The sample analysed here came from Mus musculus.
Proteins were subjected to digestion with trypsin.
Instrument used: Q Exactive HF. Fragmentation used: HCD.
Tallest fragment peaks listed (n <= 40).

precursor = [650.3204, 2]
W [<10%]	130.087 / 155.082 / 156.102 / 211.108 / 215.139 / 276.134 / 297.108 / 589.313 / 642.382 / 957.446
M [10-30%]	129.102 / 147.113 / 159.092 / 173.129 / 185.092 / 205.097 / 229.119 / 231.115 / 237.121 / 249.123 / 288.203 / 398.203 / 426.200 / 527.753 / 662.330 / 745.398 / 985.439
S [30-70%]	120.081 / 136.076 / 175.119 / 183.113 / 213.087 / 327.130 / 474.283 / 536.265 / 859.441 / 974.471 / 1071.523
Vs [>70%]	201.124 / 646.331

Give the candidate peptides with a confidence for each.
#1 EVPDNVGDWLR: 0.99

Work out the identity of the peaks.
y1 = 175.119, y2 = 288.203, y3 = 474.283, y4 = 589.313, y5 = 646.331, y6 = 745.398, y7 = 859.441, y8 = 974.471, y9 = 1071.523, y9^2 = 536.265, b2 = 229.119, y8-NH3 = 957.446, y9-NH3^2 = 527.753, b2-H2O = 211.108, a2 = 201.124, int PD-CO = 185.092, int PD = 213.087, int PDN = 327.130, int VPDN = 426.200, immonium W = 159.092

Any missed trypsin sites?
None were missed.

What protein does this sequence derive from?
Mitochondrial import receptor subunit TOM6 homolog (Tomm6, Q9CQN3), residues 19 to 29.

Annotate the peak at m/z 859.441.
It is y7 at m/z 859.441: the last 7 residues (NVGDWLR), charge 1+.

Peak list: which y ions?
y1, y2, y3, y4, y5, y6, y7, y8 and y9.